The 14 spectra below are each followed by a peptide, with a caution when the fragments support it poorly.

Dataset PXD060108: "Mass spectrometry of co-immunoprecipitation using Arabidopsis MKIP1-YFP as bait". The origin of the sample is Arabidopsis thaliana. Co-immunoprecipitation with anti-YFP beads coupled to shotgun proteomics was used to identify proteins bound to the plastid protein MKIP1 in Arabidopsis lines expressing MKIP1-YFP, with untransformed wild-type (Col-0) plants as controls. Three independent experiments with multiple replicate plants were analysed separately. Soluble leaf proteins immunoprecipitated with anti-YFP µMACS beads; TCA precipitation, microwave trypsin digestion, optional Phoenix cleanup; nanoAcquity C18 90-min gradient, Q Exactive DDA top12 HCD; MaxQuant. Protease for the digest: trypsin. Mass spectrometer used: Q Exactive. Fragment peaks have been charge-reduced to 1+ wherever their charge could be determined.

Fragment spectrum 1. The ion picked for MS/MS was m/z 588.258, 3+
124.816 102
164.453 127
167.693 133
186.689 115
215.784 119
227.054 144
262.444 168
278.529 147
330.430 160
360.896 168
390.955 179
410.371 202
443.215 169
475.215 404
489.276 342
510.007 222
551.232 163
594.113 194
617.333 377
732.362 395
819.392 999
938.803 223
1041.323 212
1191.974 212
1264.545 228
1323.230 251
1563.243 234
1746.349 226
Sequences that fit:
- GHQSDSSSSASDQVQSR [good, 90%]
Mods: none; Intensity explained: 32%; Backbone bonds with an ion: 4 of 16
Explained peaks: y4+ at 489.28, y5+ at 617.33, y6+ at 732.36, y7+ at 819.39

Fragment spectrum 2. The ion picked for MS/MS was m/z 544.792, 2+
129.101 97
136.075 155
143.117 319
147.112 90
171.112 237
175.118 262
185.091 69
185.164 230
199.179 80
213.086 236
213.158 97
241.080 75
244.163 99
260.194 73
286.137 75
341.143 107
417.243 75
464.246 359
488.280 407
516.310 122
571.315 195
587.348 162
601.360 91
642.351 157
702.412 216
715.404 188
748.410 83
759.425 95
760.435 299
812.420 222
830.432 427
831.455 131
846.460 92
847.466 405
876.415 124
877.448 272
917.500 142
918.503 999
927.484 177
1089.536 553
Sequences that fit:
- VLSM(ox)APGLER [good, 90%]
Mods: oxidation on M4; Intensity explained: 16%; Backbone bonds with an ion: 5 of 9
Explained peaks: y1+ at 175.12, y3+ at 417.24, y5+ at 571.32, y6+ at 642.35, y8+ at 876.42, b2+ at 213.16, y8-CH4SO+ at 812.42, a2+ at 185.16

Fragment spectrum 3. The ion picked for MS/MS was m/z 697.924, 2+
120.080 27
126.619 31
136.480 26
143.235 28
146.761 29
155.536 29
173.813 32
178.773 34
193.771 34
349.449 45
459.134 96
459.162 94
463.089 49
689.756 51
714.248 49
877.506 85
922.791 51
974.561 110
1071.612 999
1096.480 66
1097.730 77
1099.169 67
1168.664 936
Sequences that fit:
- LIPPPSFEILLR [good, 90%]
Mods: none; Intensity explained: 71%; Backbone bonds with an ion: 4 of 11
Explained peaks: y7+ at 877.51, y8+ at 974.56, y9+ at 1071.61, y10+ at 1168.66, imm. F at 120.08

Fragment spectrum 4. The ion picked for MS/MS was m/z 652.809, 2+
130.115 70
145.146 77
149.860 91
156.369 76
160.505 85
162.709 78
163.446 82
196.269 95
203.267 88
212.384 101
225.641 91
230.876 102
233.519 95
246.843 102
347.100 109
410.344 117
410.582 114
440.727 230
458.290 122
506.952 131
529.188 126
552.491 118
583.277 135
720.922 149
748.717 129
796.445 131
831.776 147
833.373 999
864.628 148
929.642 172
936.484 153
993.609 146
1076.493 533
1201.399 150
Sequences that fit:
- EVSGVSYTSGYR [good, 90%]
Mods: none; Intensity explained: 32%; Backbone bonds with an ion: 3 of 11
Explained peaks: y5+ at 583.28, y7+ at 833.37, y10+ at 1076.49

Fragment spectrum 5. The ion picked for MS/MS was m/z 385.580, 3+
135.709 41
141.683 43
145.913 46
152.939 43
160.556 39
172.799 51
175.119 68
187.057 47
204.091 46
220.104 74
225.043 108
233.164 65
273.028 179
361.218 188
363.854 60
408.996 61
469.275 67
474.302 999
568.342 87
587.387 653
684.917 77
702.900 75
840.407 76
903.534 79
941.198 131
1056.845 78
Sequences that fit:
- VAIGQVLLSVR [firm, 99%]
Mods: none; Intensity explained: 59%; Backbone bonds with an ion: 5 of 10
Explained peaks: y1+ at 175.12, y3+ at 361.22, y4+ at 474.30, y5+ at 587.39, b5+ at 469.28, b6+ at 568.34

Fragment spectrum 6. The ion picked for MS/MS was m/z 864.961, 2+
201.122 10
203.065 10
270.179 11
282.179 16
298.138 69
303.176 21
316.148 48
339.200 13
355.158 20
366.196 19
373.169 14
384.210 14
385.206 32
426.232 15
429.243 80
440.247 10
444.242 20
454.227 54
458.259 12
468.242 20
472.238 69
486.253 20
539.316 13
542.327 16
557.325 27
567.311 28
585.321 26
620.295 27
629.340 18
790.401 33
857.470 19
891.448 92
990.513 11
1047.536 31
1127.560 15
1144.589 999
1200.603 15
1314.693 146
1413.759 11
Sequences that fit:
- DSIVGLPGVTGLSTEQR [firm, 99%]
Mods: none; Intensity explained: 84%; Backbone bonds with an ion: 11 of 16
Explained peaks: y2+ at 303.18, y5+ at 620.30, y7+ at 790.40, y8+ at 891.45, y9+ at 990.51, y10+ at 1047.54, y11+ at 1144.59, y12++ at 629.34, y13+ at 1314.69, y14+ at 1413.76, b2+ at 203.07, b3+ at 316.15, b5+ at 472.24, b6+ at 585.32, y11-NH3+ at 1127.56, b3-H2O+ at 298.14, b5-H2O+ at 454.23, b6-H2O+ at 567.31, a5+ at 444.24, a6+ at 557.33, SI internal at 201.12, IVG internal at 270.18

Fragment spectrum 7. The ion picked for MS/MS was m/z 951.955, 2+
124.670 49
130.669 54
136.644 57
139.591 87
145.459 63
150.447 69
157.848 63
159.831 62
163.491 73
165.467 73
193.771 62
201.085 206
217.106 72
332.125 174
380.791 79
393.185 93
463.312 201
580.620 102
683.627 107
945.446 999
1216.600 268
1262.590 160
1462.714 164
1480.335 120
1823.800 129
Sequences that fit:
- AEMLNQGTLPEDEQSLK [good, 90%]
Mods: none; Intensity explained: 46%; Backbone bonds with an ion: 4 of 16
Explained peaks: y8+ at 945.45, y11+ at 1216.60, b2+ at 201.09, b3+ at 332.13

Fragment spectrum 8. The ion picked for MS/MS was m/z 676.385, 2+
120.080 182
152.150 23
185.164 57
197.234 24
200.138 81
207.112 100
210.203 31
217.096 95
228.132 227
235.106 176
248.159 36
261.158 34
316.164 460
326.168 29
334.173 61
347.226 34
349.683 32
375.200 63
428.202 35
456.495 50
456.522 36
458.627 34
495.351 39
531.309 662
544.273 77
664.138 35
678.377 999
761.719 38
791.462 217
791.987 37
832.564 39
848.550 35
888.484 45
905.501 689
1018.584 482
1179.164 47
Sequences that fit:
- FSVLNIFPSVTK [firm, 99%]
Mods: none; Intensity explained: 87%; Backbone bonds with an ion: 8 of 11
Explained peaks: y2+ at 248.16, y3+ at 347.23, y5+ at 531.31, y6+ at 678.38, y7+ at 791.46, y8+ at 905.50, y9+ at 1018.58, b2+ at 235.11, b3+ at 334.17, b2-H2O+ at 217.10, b3-H2O+ at 316.16, b5-NH3+ at 544.27, a2+ at 207.11, LN-CO internal at 200.14, LN internal at 228.13, IF internal at 261.16, NIF internal at 375.20, imm. F at 120.08

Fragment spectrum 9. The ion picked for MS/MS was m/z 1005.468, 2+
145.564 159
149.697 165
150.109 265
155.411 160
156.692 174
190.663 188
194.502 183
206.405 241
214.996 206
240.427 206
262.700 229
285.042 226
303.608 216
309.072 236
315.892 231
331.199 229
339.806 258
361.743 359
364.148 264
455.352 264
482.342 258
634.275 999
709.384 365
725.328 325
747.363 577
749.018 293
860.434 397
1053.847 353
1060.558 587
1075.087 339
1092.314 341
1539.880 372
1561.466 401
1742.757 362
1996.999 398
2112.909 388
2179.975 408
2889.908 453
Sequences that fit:
- YEAEDQDVSLLLSEQDR [good, 90%]
Mods: none; Intensity explained: 20%; Backbone bonds with an ion: 4 of 16
Explained peaks: y5+ at 634.28, y6+ at 747.36, y9+ at 1060.56, b3+ at 364.15

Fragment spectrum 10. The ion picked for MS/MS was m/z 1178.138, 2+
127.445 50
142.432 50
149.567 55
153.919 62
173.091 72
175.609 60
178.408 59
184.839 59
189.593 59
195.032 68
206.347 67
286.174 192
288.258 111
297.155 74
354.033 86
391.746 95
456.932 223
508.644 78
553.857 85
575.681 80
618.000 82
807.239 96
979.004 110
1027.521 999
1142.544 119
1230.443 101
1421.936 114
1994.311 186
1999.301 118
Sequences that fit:
- TAILPLSQYLLDPQTQAQQAR [good, 90%]
Mods: none; Intensity explained: 41%; Backbone bonds with an ion: 5 of 20
Explained peaks: y9+ at 1027.52, y10+ at 1142.54, y17++ at 979.00, b2+ at 173.09, b3+ at 286.17

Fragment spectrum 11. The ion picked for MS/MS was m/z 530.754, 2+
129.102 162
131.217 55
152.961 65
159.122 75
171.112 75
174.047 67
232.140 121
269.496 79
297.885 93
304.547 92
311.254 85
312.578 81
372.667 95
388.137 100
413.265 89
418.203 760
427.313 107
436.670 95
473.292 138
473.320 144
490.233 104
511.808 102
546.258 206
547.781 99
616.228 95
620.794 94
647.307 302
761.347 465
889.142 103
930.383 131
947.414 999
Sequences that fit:
- LGENTQGEGR [firm, 99%]
Mods: none; Intensity explained: 60%; Backbone bonds with an ion: 7 of 9
Explained peaks: y2+ at 232.14, y4+ at 418.20, y5+ at 546.26, y6+ at 647.31, y7+ at 761.35, y9+ at 947.41, b2+ at 171.11, y7-NH3++ at 372.67, y9-NH3+ at 930.38

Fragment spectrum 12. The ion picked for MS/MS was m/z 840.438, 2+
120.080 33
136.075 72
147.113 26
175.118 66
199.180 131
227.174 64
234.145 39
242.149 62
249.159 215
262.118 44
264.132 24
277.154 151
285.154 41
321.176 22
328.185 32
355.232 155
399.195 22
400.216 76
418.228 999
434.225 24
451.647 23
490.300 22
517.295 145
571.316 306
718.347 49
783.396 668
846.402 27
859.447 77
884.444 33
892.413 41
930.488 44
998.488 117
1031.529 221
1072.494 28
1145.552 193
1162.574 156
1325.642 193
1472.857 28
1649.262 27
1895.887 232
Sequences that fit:
- ILQYMTANDIVPSSK [firm, 99%]
Mods: none; Intensity explained: 56%; Backbone bonds with an ion: 11 of 14
Explained peaks: y1+ at 147.11, y2+ at 234.15, y3+ at 321.18, y4+ at 418.23, y5+ at 517.30, y8+ at 859.45, y9+ at 930.49, y10+ at 1031.53, y11+ at 1162.57, y12+ at 1325.64, b2+ at 227.17, b3+ at 355.23, y4-H2O+ at 400.22, y13-H2O++ at 718.35, b10-H2O+ at 1145.55, a2+ at 199.18, LQ internal at 242.15, DIV internal at 328.19, imm. Y at 136.08

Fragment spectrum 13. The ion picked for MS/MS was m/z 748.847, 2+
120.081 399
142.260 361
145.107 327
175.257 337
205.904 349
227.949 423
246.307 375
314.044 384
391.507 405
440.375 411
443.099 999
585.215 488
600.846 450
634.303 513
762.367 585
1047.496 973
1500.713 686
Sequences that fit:
- FSSQGEVQGDTVDK [tentative, 60%]
Explained peaks: y6+ at 634.30, y7+ at 762.37, y10+ at 1047.50, imm. F at 120.08

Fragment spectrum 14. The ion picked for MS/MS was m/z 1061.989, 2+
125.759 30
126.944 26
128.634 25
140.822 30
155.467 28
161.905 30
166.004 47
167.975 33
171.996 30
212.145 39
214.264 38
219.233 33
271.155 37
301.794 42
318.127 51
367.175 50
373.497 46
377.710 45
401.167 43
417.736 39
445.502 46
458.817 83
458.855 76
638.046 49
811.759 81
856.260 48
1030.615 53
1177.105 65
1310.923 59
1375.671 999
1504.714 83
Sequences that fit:
- ETSTEAEPSSEVLNEMIEK [tentative, 60%]
Explained peaks: y12+ at 1375.67, y13+ at 1504.71, b3+ at 318.13, b4-H2O+ at 401.17